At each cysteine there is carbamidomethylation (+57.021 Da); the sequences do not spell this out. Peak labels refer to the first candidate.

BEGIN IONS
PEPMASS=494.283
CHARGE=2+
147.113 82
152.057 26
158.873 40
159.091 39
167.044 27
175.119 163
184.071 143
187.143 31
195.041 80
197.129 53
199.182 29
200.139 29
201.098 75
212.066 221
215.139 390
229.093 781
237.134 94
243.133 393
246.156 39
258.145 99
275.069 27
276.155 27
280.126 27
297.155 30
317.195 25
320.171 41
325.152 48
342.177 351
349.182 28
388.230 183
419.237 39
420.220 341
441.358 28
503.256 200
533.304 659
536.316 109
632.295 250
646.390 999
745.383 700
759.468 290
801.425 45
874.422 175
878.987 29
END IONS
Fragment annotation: 175.119 [y(1) +R], 349.182 [y(3) +SS], 420.220 [y(4) +A], 533.304 [y(5) +I], 646.390 [y(6) +L], 759.468 [y(7) +I], 229.093 [b(2) +NN], 342.177 [b(3) +I], 212.066 [b(2)-NH3], 325.152 [b(3)-NH3], 201.098 [a(2)]
Match: NNILIASSR
Probability: 99%
Alternatives: none
PTMs: none; Molecular formula: C41H74N14O14; Calculated monoisotopic mass: 986.5509 Da; Backbone bonds with an ion: 6 of 8; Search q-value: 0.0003; Observed mass: 986.551 Da

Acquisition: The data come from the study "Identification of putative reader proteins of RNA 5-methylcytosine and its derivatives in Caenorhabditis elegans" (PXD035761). Sample source (organism): Caenorhabditis elegans. Protein cleavage by trypsin. MS/MS acquired on Q Exactive. Peaks come from MaxQuant's processed lists, in which most multiply charged fragments are given as 1+.